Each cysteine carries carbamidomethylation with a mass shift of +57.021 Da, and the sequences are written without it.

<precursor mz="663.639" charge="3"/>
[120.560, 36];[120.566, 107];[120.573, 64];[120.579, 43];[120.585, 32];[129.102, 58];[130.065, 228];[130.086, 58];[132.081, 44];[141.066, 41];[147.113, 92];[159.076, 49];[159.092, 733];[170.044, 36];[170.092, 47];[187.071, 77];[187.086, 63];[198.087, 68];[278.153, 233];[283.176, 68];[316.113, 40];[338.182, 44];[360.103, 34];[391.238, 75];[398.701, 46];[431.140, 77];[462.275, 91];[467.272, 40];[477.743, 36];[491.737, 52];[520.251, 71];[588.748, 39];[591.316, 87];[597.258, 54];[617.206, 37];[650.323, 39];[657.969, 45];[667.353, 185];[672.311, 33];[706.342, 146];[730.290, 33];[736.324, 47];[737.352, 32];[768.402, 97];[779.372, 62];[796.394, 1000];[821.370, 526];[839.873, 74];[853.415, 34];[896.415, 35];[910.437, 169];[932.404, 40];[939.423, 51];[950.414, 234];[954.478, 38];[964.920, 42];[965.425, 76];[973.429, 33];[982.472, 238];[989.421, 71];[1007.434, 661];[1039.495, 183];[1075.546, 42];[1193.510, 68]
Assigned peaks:
y1: 147.11
y2: 278.15
y3: 391.24
y4: 462.28
y5: 591.32
y6: 706.34
y7: 821.37
y8: 950.41
y9: 1007.43
y10: 1193.51
y10(2+): 597.26
y14(2+): 839.87
y15(2+): 896.42
b1: 141.07
b2: 198.09
b4: 467.27
b6: 667.35
b7: 796.39
b7(2+): 398.70
b8: 982.47
b8(2+): 491.74
b9: 1039.50
b9(2+): 520.25
y1-H2O: 129.10
y1-NH3: 130.09
y8-H2O: 932.40
y9-H2O: 989.42
y10-NH3(2+): 588.75
b6-NH3: 650.32
b7-NH3: 779.37
a2: 170.09
a3: 283.18
a7: 768.40
a8: 954.48
prec-NH3(3+): 657.97
GE-CO internal: 159.08
GE internal: 187.07
DEA internal: 316.11
EDD internal: 360.10
DDEA internal: 431.14
W immonium: 159.09
Top candidate: [+26.0157]-NGIRAEEWGEDDEAIMK (85%)
Modified residues: an acetaldehyde adduct on the N-terminus
Intensity explained: 81%
Cleavages seen: 15 of 16
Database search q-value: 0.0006
Residues the ladder does not order: A5-E6

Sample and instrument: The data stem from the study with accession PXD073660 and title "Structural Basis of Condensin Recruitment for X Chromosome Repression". Organism: Caenorhabditis elegans. Recorded for this sample: treatment: BS3 cross-linking; dose: 0.5 mM BS3; extract: in-gel trypsin digest of cross-linked bands. Protease used: trypsin. Source instrument: Orbitrap Ascend.